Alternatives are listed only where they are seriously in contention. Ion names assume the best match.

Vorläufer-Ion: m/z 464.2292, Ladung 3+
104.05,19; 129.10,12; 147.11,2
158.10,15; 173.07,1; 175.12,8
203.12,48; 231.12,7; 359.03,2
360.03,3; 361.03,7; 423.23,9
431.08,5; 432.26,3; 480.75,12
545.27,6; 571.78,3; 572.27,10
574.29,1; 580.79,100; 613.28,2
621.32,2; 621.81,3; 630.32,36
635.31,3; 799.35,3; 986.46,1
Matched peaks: 175.12 (y1); 432.26 (y3); 423.23 (y6++); 480.75 (y7++); 545.27 (y8++); 580.79 (y9++); 630.32 (y10++); 231.12 (b2); 571.78 (y9-H2O++); 572.27 (y9-NH3++); 621.32 (y10-H2O++); 621.81 (y10-NH3++); 203.12 (a2); 104.05 (immonium M)
Putative IDs:
* MVAEDRQEKER (confidence 99%)
Modifications: none
Formula: C55H95N19O21S
Error: -0.9 ppm
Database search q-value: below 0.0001
Neutral mass: 1389.666 Da
Order not shown by the fragments: R6-E8, K9-E10

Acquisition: The sample material stems from Nasonia vitripennis. Protease for the digest: trypsin. The experiment used Q Exactive HF as its mass spectrometer.